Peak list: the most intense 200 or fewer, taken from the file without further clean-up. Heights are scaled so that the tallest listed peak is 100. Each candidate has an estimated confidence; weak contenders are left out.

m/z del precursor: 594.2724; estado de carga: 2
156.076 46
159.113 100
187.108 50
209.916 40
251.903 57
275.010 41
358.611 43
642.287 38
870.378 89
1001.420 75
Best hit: SVMEVEKNDH
Confidence: good, 85%
Chemical formula: C48H78N14O19S
Precursor error: +1.2 ppm
Intensity explained: 69%
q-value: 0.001
Neutral mass: 1186.530 Da
Specificity: one end was not made by the enzyme
Order not fixed by the main ion series: S1-V2, E4-V5, E6-D9
Labelled peaks:
156.076  y1
159.113  a2
187.108  b2
642.287  y5
870.378  y7
1001.420  y8

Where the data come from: Source organism: Eubacterium maltosivorans. The sample: material: cells; medium: basal medium with 2.5 g/L peptone and 2.5 g/L yeast extract; treatment: carnitine; dose: 20 mM; time: late exponential phase. The protease here was trypsin. For these measurements the instrument was Orbitrap Exploris 480 and fragmentation was done by HCD.